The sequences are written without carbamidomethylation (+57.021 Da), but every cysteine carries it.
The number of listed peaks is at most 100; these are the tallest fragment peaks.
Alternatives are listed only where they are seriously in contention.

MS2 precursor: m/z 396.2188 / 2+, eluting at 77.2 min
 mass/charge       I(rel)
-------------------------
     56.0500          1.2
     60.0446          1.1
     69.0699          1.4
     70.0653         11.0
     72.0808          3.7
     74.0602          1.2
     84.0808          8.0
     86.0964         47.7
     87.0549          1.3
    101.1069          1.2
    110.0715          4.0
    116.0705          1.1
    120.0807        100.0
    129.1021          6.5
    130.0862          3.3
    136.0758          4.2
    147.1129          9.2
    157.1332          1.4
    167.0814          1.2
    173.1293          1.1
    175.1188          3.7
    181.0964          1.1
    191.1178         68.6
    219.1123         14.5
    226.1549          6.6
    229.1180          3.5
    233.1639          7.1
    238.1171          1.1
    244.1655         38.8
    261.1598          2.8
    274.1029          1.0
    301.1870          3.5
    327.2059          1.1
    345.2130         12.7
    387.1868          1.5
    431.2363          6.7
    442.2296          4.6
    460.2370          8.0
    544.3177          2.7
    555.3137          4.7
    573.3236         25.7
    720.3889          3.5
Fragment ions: 70.0653 (imm P) | 74.0602 (imm T) | 84.0808 (imm K-NH3) | 86.0964 (imm L/I) | 101.1069 (imm K) | 120.0807 (imm F) | 129.1021 (y(1)-H2O+) | 130.0862 (y(1)-NH3+) | 147.1129 (y(1)+) | 191.1178 (a(2)+) | 219.1123 (b(2)+) | 226.1549 (y(2)-H2O+) | 229.1180 (int LD) | 233.1639 (int FL-CO) | 244.1655 (y(2)+) | 261.1598 (int FL) | 327.2059 (y(3)-H2O+) | 345.2130 (y(3)+) | 442.2296 (y(4)-H2O+) | 460.2370 (y(4)+) | 555.3137 (y(5)-H2O+) | 573.3236 (y(5)+) | 720.3889 (y(6)+)
Top candidate: AFLDTPK
P(correct): 0.99
Other contenders: n/a
Mods: none; Molecular formula: C37H58N8O11; Precursor mass error: +0.7 ppm; Explained intensity: 90%; Backbone bonds with an ion: 6 of 6; Protein match: Glucose-6-phosphate 1-dehydrogenase (zwf, P56110); Species: Helicobacter pylori; Measured neutral mass: 790.423 Da; Order taken from the database: none

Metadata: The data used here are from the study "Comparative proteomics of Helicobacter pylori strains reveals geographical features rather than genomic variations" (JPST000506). Conditions of this sample: organism: Helicobacter pylori. Protein digestion was performed with trypsin.